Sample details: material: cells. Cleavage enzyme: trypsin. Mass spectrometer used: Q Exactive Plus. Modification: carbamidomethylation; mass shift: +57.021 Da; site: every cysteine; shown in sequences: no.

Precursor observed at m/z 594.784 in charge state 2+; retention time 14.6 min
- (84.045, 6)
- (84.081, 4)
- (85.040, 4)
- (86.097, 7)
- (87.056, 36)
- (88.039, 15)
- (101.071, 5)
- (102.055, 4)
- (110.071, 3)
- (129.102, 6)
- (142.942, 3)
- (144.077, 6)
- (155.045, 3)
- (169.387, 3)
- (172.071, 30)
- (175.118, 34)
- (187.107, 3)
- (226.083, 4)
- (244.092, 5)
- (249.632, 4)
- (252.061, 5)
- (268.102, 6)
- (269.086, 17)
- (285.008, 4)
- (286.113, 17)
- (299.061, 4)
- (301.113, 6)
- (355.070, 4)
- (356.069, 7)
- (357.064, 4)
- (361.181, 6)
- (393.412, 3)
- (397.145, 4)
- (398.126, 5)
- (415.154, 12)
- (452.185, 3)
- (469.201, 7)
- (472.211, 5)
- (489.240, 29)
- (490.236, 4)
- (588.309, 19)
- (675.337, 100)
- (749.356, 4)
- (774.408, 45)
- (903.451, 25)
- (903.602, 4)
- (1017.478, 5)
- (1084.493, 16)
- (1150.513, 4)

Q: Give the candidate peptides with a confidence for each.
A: NGNEVSVQADR [0.99]

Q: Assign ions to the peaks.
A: 175.118 is y1 | 361.181 is y3 | 489.240 is y4 | 588.309 is y5 | 675.337 is y6 | 774.408 is y7 | 903.451 is y8 | 1017.478 is y9 | 172.071 is b2 | 286.113 is b3 | 415.154 is b4 | 472.211 is y4-NH3 | 155.045 is b2-NH3 | 268.102 is b3-H2O | 269.086 is b3-NH3 | 397.145 is b4-H2O | 398.126 is b4-NH3 | 87.056 is a1 | 144.077 is a2 | 187.107 is VS internal | 226.083 is NE-H2O internal | 244.092 is NE internal | 301.113 is GNE internal | 84.045 is imm(E-H2O) | 88.039 is imm(D) | 101.071 is imm(Q) | 102.055 is imm(E)

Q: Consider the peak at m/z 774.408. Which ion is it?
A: mz=774.408; ion=y7; description=the last 7 residues (VSVQADR), charge 1+

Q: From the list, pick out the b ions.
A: b2, b3 and b4.